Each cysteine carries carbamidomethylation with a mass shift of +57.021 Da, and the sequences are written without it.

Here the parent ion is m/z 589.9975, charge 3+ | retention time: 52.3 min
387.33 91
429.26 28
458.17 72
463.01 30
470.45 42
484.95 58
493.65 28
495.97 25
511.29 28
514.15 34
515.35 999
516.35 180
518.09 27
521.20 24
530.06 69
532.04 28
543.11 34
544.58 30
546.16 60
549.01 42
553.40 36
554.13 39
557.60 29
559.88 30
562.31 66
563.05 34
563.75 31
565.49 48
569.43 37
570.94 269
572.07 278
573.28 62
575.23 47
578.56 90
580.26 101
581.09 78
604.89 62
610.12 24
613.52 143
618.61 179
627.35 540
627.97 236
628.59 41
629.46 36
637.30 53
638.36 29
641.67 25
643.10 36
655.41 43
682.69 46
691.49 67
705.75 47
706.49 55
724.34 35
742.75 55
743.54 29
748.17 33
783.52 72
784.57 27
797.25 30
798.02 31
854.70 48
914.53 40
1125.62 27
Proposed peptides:
#1 KLLDQGQAGDNIGALVR	near certain, 99%
Modified residues: none
Elemental formula: C75H130N24O25
Theoretical neutral mass: 1766.9639 Da
Mass error: +3.8 ppm
Intensity explained: 49%
Bonds covered: 7 of 16
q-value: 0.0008
Measured neutral mass: 1766.971 Da
Order not fixed by the main ion series: K1-D4, Q5-G6, G9-N11, G13-A14, L15-R17
Marked peaks:
387.33 y3
470.45 b4
515.35 y5
516.35 y5 iso1
570.94 b11++
580.26 b5-H2O
618.61 b12-H2O++
627.35 b12++
655.41 b6
783.52 b7
784.57 b7 iso1
914.53 y9

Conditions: Digestion: trypsin. Mass spectrometer used: LTQ Orbitrap Elite. The fragment scans are low resolution (about ±0.5 m/z).